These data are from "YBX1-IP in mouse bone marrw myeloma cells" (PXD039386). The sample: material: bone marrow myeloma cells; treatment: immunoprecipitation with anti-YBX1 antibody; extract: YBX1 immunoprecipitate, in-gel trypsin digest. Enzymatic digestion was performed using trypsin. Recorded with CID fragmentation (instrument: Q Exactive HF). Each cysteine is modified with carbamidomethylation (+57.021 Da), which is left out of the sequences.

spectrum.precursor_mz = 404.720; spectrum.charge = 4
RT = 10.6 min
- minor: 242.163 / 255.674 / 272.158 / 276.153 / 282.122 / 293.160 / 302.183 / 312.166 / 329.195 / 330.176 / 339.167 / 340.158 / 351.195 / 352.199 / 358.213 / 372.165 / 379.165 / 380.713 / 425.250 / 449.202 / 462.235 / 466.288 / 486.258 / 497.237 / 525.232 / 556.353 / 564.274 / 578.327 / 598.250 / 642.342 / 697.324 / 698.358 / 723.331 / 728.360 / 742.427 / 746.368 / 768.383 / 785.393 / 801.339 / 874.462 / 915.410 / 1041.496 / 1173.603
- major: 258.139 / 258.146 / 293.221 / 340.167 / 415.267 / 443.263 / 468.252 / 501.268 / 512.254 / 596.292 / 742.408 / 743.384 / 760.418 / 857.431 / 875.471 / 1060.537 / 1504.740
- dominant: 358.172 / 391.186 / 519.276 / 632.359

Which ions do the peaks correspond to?
- y2, 276.153
- y3, 391.186
- y4, 519.276
- y5, 632.359
- y6, 760.418
- y6²⁺, 380.713
- y7, 874.462
- y9, 1060.537
- y10, 1173.603
- b5, 443.263
- b6, 556.353
- b8, 742.408
- y2-H2O, 258.146
- y4-H2O, 501.268
- y6-NH3, 743.384
- y7-NH3, 857.431
- b5-H2O, 425.250
- a5, 415.267
- int(KGGS), 330.176
- int(IKDE), 486.258

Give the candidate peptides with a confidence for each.
LKGGSLGENQIKDEK
Chance of being right: 0.99

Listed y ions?
y2, y3, y4, y5, y6, y7, y9 and y10.

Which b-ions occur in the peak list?
b5, b6 and b8.

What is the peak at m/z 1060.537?
At m/z 1060.537: y9, corresponding to the last 9 residues (GENQIKDEK), charge 1+.

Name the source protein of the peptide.
Caldesmon 1 (Cald1, E9QA16), residues 196 to 210.